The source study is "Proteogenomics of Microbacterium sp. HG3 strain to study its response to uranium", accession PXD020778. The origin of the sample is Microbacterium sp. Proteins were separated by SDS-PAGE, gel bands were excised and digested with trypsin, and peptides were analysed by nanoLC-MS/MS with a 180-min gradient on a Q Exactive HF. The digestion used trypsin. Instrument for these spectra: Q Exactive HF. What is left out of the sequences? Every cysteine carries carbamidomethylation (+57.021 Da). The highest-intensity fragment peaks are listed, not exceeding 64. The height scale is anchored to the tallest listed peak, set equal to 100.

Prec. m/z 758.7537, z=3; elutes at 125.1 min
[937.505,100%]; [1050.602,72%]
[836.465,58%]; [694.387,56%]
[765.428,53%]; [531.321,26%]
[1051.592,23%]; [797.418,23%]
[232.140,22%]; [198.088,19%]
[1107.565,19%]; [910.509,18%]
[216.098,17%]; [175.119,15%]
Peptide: VPRDETVLNTVLTAAYSVLGR 99%
Modified residues: none | Molecular formula: C100H168N28O32 | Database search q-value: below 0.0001 | Measured neutral mass: 2273.239 Da | Residues whose order the peaks leave open: V1-V7, N9-V11, S17-L19
Fragment assignments:
| m/z | ion |
|---|---|
| 175.119 | y1 |
| 198.088 | NT-H2O internal |
| 216.098 | NT internal |
| 232.140 | y2 |
| 531.321 | y5 |
| 694.387 | y6 |
| 765.428 | y7 |
| 797.418 | b7 |
| 836.465 | y8 |
| 910.509 | b8 |
| 937.505 | y9 |
| 1050.602 | y10 |
| 1107.565 | b10-H2O |